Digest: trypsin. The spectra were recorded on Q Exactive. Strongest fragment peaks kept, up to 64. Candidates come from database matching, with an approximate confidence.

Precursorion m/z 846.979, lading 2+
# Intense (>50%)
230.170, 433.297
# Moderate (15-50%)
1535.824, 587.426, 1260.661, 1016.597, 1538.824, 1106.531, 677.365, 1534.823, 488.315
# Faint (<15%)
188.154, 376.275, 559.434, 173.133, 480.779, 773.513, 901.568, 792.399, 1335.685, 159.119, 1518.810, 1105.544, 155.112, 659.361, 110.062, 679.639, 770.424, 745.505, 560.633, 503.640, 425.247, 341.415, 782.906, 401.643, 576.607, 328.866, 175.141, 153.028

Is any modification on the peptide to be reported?
Yes, specifically a TMT 6/10/11-plex tag on the N-terminus, a TMT 6/10/11-plex tag on K1 and a TMT 6/10/11-plex tag on K8.

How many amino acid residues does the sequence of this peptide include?
The peptide has 8 residues.

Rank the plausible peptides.
(tmt)-K(tmt)WQDEDGK(tmt)
Conf.: secure, 99%

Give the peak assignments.
230.170 is whole tag, 376.275 is y1, 433.297 is y2, 559.434 is a1, 587.426 is b1, 659.361 is y4-H2O, 677.365 is y4, 745.505 is a2, 773.513 is b2, 792.399 is y5, 901.568 is b3, 1016.597 is b4, 1106.531 is y7, 1260.661 is b6